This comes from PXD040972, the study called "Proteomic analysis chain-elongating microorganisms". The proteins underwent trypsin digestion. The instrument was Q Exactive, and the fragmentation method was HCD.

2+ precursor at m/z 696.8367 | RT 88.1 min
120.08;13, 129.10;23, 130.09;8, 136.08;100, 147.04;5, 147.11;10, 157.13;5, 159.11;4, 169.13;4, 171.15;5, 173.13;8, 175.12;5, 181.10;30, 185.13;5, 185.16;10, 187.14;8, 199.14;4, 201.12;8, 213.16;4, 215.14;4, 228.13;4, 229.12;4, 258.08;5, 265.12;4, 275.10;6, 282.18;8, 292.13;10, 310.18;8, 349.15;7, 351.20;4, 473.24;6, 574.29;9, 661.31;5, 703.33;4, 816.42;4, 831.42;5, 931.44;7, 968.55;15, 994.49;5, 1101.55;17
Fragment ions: 147.11 (y1 +K); 310.18 (y2 +Y); 473.24 (y3 +Y); 574.29 (y4 +T); 703.33 (y5 +E); 816.42 (y6 +L); 931.44 (y7 +D); 1101.55 (y9 +GL); 292.13 (b2 +YQ); 349.15 (b3 +G); 129.10 (y1-H2O); 130.09 (y1-NH3); 275.10 (b2-NH3); 201.12 (int(LD-CO)); 229.12 (int(LD)); 265.12 (int(TY)); 136.08 (imm(Y))
Candidate sequences:
1. YQGLDLETYYK [0.99]
Bonds covered: 9 of 10; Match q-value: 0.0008